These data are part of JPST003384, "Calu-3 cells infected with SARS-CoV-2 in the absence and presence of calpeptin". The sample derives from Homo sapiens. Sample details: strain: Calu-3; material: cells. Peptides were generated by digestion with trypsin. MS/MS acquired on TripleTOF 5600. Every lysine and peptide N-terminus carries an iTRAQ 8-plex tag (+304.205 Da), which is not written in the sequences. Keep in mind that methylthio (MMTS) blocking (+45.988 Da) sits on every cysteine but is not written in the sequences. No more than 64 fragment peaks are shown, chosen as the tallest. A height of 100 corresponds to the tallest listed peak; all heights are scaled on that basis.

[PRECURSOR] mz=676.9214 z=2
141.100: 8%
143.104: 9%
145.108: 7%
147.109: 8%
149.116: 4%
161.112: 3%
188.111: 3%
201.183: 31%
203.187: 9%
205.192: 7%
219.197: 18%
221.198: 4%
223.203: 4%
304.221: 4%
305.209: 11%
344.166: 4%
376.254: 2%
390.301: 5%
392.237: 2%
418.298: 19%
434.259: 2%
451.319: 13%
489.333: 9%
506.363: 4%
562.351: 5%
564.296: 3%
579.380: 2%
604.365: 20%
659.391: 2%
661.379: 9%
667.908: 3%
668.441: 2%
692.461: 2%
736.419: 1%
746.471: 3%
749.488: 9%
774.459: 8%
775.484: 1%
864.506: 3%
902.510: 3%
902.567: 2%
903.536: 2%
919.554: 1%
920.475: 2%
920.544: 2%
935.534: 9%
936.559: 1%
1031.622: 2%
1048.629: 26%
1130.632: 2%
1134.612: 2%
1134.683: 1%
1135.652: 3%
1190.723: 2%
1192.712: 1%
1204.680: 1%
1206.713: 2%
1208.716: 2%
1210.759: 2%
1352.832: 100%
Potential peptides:
1) LADGLQK	99%
Formula: C46[13C]14H105N15[15N]2O17
Calculated monoisotopic mass: 1351.8285 Da
Mass error: -0.2 ppm
Bond coverage: 6 of 6
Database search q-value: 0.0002
Source protein: Junction plakoglobin (JUP, P14923)
Protein positions: 266-272
Observed mass: 1351.828 Da
Order taken from the database: none
Fragment annotation: 1352.832 precursor, 604.365 b3, 418.298 b1, 451.319 y1, 935.534 y6, 489.333 b2, 749.488 y4, 661.379 b4, 774.459 b5, 562.351 y2-NH3, 390.301 a1, 902.510 b6, 746.471 a5, 864.506 y5, 667.908 precursor-H2O++, 579.380 y2, 692.461 y3